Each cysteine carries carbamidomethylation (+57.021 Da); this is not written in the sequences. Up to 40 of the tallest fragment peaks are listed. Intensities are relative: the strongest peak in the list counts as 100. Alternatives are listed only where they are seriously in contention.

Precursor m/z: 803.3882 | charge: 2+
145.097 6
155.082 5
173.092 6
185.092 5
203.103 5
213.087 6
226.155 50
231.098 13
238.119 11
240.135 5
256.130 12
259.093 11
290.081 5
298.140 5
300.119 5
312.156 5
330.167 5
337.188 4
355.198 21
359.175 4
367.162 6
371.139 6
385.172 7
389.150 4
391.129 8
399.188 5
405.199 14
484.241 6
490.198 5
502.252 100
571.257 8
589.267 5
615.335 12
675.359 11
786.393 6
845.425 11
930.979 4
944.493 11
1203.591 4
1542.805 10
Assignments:
| m/z | ion |
|---|---|
| 405.20 | y3 |
| 502.25 | y4 |
| 615.34 | y5 |
| 845.43 | y7 |
| 944.49 | y8 |
| 1203.59 | y10 |
| 173.09 | b2 |
| 259.09 | y2-H2O |
| 484.24 | y4-H2O |
| 155.08 | b2-H2O |
| 256.13 | b3-H2O |
| 385.17 | b4-H2O |
| 145.10 | a2 |
| 185.09 | TT-H2O internal |
| 203.10 | TT internal |
| 213.09 | TE-H2O internal |
| 226.16 | PK internal |
| 231.10 | TE internal |
| 290.08 | EC internal |
| 312.16 | VTE-H2O internal |
| 330.17 | VTE internal |
| 337.19 | PKE-H2O internal |
| 355.20 | PKE internal |
| 359.18 | CVV internal |
| 371.14 | ECV-H2O internal |
| 389.15 | ECV internal |
| 391.13 | TEC internal |
| 490.20 | TECV internal |
Candidate sequences:
#1 ATTECVVTEIPKEE (99%)
Molecular formula: C67H112N16O27S; Matched intensity: 81%; Bond coverage: 7 of 13; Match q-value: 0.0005; Species: Caenorhabditis elegans; Neutral mass: 1604.762 Da

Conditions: Sample from Caenorhabditis elegans. Meiotic nuclei isolated from young adults; anti-HA immunoprecipitation of SYP-4::HA, SDS-PAGE, in-gel trypsin or chymotrypsin digestion; nanoLC C18 (HSS T3) coupled to Orbitrap Fusion Lumos, positive mode, data-dependent MS/MS; Mascot search with phospho (STY). The sample: strain: syp-4::ha(ie29); gfp::cosa-1(meIs8); genotype: HA-tagged SYP-4, GFP-tagged COSA-1; material: meiotic nuclei from germline; time: young adult (48 hours after L1); medium: peptone-enriched nematode growth medium with E. coli OP50; treatment: bait: anti-HA antibody (SYP-4::HA); extract: anti-HA immunoprecipitation, in-gel digestion. The proteins had been digested by chymotrypsin.